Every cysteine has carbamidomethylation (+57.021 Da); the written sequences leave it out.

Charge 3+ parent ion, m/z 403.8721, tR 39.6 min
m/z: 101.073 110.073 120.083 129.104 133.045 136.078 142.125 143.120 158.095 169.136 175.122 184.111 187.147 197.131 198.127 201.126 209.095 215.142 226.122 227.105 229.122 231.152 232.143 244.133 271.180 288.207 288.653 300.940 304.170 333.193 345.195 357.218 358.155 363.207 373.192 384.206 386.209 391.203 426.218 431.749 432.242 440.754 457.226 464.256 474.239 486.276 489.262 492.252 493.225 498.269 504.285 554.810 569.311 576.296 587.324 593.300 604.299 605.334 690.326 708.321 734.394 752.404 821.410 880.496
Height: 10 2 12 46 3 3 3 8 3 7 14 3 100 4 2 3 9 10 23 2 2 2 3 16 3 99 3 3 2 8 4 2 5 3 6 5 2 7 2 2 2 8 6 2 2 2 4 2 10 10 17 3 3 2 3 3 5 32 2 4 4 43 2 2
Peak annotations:
* 175.122 = y1 +R
* 232.143 = y2 +G
* 333.193 = y3 +T
* 493.225 = y4 +C
* 358.155 = b3 +GYH
* 457.226 = b4 +V
* 604.299 = b5 +F
* 158.095 = y1-NH3
* 110.073 = H immonium
* 120.083 = F immonium
* 133.045 = C(cam) immonium
* 136.078 = Y immonium
Top candidate: GYHVFICTGR
Posterior probability: 90%
Elemental formula: C54H80N16O14S
Calculated mass: 1208.5761 Da
Precursor error: +15.2 ppm
Matched intensity: 12%
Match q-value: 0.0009
Neutral mass: 1208.594 Da
Probable second peptide in the scan: TLDKFTTDIR/3 at m/z 403.89, with b2 215.142, y2 288.207, y4 504.285, b5 605.334, y6 752.404, y7 880.496

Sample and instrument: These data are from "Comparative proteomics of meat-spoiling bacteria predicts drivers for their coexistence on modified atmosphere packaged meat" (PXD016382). Conditions of this sample: material: bacterial cells; medium: meat simulation medium; time: exponential growth phase. Digest: trypsin. Instrument = Q Exactive HF-X; fragmentation = HCD.